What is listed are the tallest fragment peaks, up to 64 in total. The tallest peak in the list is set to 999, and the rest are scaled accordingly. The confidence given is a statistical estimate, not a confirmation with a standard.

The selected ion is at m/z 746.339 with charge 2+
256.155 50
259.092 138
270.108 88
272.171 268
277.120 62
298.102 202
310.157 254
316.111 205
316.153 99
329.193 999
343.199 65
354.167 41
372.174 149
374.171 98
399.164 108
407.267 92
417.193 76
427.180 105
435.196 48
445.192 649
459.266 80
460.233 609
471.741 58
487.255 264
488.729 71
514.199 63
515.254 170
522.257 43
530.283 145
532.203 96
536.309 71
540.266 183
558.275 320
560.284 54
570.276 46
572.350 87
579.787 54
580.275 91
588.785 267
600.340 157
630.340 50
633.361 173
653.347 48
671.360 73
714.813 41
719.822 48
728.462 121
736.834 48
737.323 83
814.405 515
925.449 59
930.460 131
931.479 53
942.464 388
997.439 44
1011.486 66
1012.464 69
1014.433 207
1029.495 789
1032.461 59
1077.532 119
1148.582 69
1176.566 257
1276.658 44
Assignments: 329.193 y3, 1029.495 y7, 460.233 y4, 814.405 y5, 942.464 y6, 272.171 y2, 588.785 y8++, 1176.566 y8, 1014.433 b7-H2O, 316.111 b3, 298.102 b3-H2O, 515.254 y7++, 532.203 b5-H2O, 580.275 y8-NH3++, 1012.464 y7-NH3, 1011.486 y7-H2O, 277.120 int EF
Match: EGEFSQK[Biotin]MGPR (confidence 0.90)
Mods: biotinylation on K7
Bonds covered: 7 of 10
Order not shown by the fragments: E1-E3, P10-R11

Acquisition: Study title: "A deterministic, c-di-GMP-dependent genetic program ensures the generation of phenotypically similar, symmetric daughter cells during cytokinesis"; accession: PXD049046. Sample origin: Myxococcus xanthus. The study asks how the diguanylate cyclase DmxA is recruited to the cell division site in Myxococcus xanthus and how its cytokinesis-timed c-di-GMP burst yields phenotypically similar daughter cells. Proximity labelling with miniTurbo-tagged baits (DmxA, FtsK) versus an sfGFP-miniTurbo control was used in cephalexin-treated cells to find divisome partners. Recorded for this sample: material: cells; treatment: biotin 100 µM and cephalexin 35 µg/ml; time: 4 h; medium: 1% CTT liquid medium; extract: streptavidin enrichment of biotinylated proteins, on-bead tryptic digest. Protein cleavage by trypsin. Which instrument and fragmentation? Orbitrap Exploris 480 and HCD.